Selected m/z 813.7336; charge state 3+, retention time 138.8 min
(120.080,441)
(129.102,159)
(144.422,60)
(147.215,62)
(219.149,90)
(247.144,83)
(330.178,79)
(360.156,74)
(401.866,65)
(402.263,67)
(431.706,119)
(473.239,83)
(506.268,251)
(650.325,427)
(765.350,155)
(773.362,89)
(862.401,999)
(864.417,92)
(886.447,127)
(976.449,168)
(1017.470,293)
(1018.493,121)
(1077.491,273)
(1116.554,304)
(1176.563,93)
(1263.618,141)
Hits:
1) KPGMPFDLMVFVTNPDGSPAYR 0.99
PTMs: none
Chemical formula: C111H167N27O31S2
Monoisotopic mass: 2438.1763 Da
Precursor error: +1.1 ppm
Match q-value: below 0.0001
Taxon: Homo sapiens
Measured neutral mass: 2438.179 Da
Specificity: one end was not made by the enzyme
Assigned peaks: 506.27: y4, 650.33: y6, 765.35: y7, 862.40: y8, 431.71: y8++, 976.45: y9, 1077.49: y10, 1176.56: y11, 773.36: b7, 886.45: b8, 1116.55: b10, 1263.62: b11, 219.15: internal VF-CO, 247.14: internal VF, 360.16: internal PFD, 473.24: internal PFDL, 120.08: Imm-F

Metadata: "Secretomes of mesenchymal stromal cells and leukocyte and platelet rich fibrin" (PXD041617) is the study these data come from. Origin (species): Homo sapiens. Recorded for this sample: material: L-PRF conditioned medium; extract: conditioned medium, 3 kDa ultrafiltration. The protease used was trypsin. Spectra were acquired by HCD fragmentation; the instrument was LTQ Orbitrap Elite.